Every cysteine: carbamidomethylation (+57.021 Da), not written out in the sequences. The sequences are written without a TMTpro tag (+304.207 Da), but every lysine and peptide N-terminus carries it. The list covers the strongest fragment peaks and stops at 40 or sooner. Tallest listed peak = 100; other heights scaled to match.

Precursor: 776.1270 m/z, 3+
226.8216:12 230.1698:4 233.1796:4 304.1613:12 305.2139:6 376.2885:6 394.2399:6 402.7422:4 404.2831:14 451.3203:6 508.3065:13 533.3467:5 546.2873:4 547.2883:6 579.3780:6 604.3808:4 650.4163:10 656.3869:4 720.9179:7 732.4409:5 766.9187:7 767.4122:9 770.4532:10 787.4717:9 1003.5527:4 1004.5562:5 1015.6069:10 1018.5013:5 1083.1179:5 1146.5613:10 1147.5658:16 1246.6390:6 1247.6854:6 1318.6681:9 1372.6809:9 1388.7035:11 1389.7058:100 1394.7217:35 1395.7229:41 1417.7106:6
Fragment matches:
- whole tag, 305.2139
- y4(2+), 394.2399
- y1, 451.3203
- b3(2+), 508.3065
- y2, 579.3780
- y3, 650.4163
- y9(2+), 656.3869
- b7(2+), 720.9179
- b8(2+), 770.4532
- y4, 787.4717
- b3, 1015.6069
Leading candidate: YKDPQTVVHAQK (99%)
Modified residues: only the fixed ones
Matched intensity: 19%
Bonds covered: 6 of 11
Source protein: NadR/Ttd14 AAA domain-containing protein (Bd2390, Q6MKJ8)
Organism: Bdellovibrio bacteriovorus
Precursor neutral mass: 2325.359 Da

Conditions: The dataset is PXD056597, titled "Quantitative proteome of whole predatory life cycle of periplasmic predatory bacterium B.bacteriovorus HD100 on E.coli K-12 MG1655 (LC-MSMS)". Sampled organism(s): Bdellovibrio bacteriovorus HD100. Sample details: strain: HD100 and K-12 MG1655; material: cell pellet; genotype: wild type; medium: Ca/HEPES buffer. Protease used: trypsin. Instrument for these spectra: Orbitrap Fusion Lumos.